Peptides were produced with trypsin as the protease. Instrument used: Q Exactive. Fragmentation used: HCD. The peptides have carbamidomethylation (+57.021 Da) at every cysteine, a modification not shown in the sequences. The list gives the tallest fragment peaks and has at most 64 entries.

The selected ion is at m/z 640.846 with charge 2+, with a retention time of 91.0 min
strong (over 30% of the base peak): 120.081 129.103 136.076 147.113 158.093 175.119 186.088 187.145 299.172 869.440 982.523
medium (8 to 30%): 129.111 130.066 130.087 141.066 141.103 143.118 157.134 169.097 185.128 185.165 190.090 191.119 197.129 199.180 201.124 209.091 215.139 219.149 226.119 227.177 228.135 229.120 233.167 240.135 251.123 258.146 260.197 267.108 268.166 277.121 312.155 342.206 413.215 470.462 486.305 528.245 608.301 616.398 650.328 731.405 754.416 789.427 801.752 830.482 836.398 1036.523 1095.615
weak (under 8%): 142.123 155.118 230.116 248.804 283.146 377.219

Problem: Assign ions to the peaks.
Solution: a2+ = 158.093 | b2+ = 186.088 | y1-H2O+ = 129.103 | b3+ = 299.172 | y8+ = 982.523 | y7+ = 869.440 | y1+ = 147.113 | y3+ = 413.215 | y1-NH3+ = 130.087 | y4+ = 528.245 | y6+ = 754.416 | y2-H2O+ = 258.146 | y9+ = 1095.615 | internal ILD = 342.206

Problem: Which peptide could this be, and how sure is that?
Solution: NAILDILDHEK (99%)

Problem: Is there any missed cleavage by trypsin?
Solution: No missed sites.

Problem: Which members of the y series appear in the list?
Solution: y1, y3, y4, y6, y7, y8 and y9.

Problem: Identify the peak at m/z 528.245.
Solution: At m/z 528.245: y4+, corresponding to the last 4 residues (DHEK), charge 1+.